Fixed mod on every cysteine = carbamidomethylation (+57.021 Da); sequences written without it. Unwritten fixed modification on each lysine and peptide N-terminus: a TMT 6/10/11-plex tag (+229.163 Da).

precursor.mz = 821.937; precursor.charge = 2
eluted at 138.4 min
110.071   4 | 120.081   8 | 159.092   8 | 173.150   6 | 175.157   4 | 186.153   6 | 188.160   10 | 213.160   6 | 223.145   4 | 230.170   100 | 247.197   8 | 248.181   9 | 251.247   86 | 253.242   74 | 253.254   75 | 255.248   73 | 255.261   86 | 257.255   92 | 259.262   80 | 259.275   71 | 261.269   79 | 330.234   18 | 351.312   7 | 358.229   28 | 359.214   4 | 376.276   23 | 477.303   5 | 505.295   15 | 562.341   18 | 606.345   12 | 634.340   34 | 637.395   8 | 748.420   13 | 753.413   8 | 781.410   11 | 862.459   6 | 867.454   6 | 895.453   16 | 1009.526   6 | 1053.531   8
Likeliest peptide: QFEFNWGEK, very strong, 99%
Modifications: only the fixed ones
Chemical formula: C72[13C]8H113N15[15N]2O20
Calculated monoisotopic mass: 1641.8557 Da
Explained intensity: 30%
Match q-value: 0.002
Source protein: protein-tyrosine-phosphatase (MGAL_10B063525, A0A8B6HSU3)
Location: 936-944
What each peak is: [(230.170, "tag ion"), (634.340, "b3"), (358.229, "b1"), (376.276, "y1"), (330.234, "a1"), (562.341, "y3"), (895.453, "b5"), (505.295, "b2"), (748.420, "y4"), (606.345, "a3"), (781.410, "b4"), (753.413, "a4"), (120.081, "imm(F)"), (159.092, "imm(W)"), (862.459, "y5"), (867.454, "a5"), (1009.526, "y6"), (477.303, "a2")]

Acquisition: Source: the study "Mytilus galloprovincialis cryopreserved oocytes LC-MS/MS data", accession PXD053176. Sample organism: Mytilus galloprovincialis. Sample conditions: material: oocytes; multiplexed conditions: seawater control, DMSO 1.5 M, ethylene glycol 1.5 M, each cryoprotectant with flash freezing or monitored slow freezing; fraction: 6. Enzymatic digestion was performed using trypsin. Data were collected on LTQ Orbitrap Elite.